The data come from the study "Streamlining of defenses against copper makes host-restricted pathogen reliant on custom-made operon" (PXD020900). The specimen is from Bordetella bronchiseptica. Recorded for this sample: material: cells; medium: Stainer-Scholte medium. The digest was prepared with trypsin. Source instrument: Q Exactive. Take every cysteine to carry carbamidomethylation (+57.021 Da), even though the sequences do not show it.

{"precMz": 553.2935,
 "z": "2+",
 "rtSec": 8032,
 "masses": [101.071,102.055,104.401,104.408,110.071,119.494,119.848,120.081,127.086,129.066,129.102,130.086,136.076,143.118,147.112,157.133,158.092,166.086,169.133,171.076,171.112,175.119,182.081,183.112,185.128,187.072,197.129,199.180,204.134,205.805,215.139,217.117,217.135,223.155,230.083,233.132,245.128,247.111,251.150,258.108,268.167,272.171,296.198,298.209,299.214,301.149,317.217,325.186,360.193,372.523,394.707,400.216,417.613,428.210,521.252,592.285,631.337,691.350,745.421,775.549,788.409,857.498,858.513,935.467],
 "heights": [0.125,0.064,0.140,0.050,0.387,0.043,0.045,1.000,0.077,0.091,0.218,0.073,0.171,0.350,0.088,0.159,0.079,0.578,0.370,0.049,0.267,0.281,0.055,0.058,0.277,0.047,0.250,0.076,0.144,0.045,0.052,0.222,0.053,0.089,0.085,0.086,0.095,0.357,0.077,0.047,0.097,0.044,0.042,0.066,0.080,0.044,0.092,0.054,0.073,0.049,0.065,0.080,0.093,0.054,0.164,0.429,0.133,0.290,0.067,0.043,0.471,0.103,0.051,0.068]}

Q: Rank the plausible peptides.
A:
* AVFPVAGMGTR [0.99]

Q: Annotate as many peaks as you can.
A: F immonium at 120.081 | a2 at 143.118 | y1-NH3 at 158.092 | b2 at 171.112 | y1 at 175.119 | int(PVAG) at 325.186 | y8²⁺ at 394.707 | y5 at 521.252 | y6 at 592.285 | y7 at 691.350 | y8 at 788.409 | y9 at 935.467

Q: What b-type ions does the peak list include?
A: b2.

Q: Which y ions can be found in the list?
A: y1, y5, y6, y7, y8 and y9.

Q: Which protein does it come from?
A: UTP--glucose-1-phosphate uridylyltransferase (galU_2, A0ABR4RAU0), residues 7 to 17.